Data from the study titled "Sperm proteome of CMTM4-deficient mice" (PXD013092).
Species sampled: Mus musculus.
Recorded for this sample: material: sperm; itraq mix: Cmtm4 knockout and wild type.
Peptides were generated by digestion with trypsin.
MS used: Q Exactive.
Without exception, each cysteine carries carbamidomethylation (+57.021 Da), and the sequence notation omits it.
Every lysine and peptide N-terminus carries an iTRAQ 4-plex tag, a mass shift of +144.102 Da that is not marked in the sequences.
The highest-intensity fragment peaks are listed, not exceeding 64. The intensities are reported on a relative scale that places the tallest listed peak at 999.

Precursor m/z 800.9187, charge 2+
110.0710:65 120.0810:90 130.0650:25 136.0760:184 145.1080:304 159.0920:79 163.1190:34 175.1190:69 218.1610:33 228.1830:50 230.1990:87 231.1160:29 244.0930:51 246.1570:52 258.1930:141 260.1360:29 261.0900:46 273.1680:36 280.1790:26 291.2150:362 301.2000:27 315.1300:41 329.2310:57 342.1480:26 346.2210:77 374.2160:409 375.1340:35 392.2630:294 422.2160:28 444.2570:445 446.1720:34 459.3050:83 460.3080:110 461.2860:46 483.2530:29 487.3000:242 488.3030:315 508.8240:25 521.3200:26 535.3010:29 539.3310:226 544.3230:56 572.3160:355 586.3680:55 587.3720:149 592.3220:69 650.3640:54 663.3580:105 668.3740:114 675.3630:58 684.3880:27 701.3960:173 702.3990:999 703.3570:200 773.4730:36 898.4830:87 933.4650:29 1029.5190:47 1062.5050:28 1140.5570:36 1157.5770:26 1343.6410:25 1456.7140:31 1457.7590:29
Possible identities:
  LADQMVMEFTK (99%)
Modified residues: only the fixed ones | Precursor mass error: -1.0 ppm | Bond coverage: 9 of 10 | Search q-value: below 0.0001 | Species: Mus musculus
Fragment ions:
| m/z | ion |
|---|---|
| 120.0810 | F immonium |
| 145.1080 | whole tag |
| 230.1990 | a1 |
| 258.1930 | b1 |
| 291.2150 | y1 |
| 315.1300 | internal ADQ |
| 329.2310 | b2 |
| 375.1340 | internal DQM |
| 392.2630 | y2 |
| 444.2570 | b3 |
| 446.1720 | internal ADQM |
| 521.3200 | y3-H2O |
| 539.3310 | y3 |
| 544.3230 | a4 |
| 572.3160 | b4 |
| 650.3640 | y4-H2O |
| 668.3740 | y4 |
| 675.3630 | a5 |
| 703.3570 | b5 |
| 898.4830 | y6 |
| 933.4650 | b7 |
| 1029.5190 | y7 |
| 1062.5050 | b8 |
| 1140.5570 | y8-NH3 |
| 1157.5770 | y8 |
| 1343.6410 | y10 |